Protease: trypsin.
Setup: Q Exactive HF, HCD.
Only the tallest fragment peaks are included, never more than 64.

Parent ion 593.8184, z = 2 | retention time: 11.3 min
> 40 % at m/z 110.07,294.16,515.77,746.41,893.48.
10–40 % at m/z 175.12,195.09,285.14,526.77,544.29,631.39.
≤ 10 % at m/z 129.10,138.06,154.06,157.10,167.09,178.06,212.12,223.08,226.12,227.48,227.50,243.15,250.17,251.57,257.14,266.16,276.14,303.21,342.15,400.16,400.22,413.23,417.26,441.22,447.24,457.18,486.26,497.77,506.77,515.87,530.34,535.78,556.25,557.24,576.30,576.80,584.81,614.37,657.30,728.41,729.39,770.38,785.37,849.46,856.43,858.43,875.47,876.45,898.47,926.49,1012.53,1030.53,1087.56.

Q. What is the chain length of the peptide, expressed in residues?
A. Its length is 10 residues.

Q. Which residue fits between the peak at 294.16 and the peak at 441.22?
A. Here the gap is 147.06, a match for phenylalanine (F) with its residue mass of 147.07.

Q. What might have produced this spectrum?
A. VGHFDTLNKR, probability 0.99

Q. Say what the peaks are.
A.
| m/z | ion |
|---|---|
| 893.48 | y7 |
| 515.77 | y8++ |
| 746.41 | y6 |
| 110.07 | Imm-H |
| 294.16 | b3 |
| 544.29 | y9++ |
| 631.39 | y5 |
| 175.12 | y1 |
| 195.09 | int. GH |
| 285.14 | int. HF |
| 584.81 | prec-H2O++ |
| 257.14 | int. HF-CO |
| 728.41 | y6-H2O |
| 167.09 | int. GH-CO |
| 530.34 | y4 |
| 876.45 | y7-NH3 |
| 276.14 | b3-H2O |
| 441.22 | b4 |
| 413.23 | a4 |
| 1030.53 | y8 |
| 729.39 | y6-NH3 |
| 506.77 | b9++ |
| 417.26 | y3 |
| 556.25 | b5 |
| 266.16 | a3 |
| 1087.56 | y9 |
| 447.24 | y7++ |
| 535.78 | y9-NH3++ |
| 342.15 | int. GHF |
| 400.16 | int. HFD |
| 457.18 | int. GHFD |
| 875.47 | y7-H2O |
| 129.10 | a2 |
| 400.22 | y3-NH3 |
| 303.21 | y2 |
| 657.30 | b6 |
| 243.15 | int. NK |
| 157.10 | b2 |
| 770.38 | b7 |

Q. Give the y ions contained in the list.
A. y1, y2, y3, y4, y5, y6, y7, y8 and y9.

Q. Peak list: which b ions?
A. b2, b3, b4, b5, b6, b7 and b9.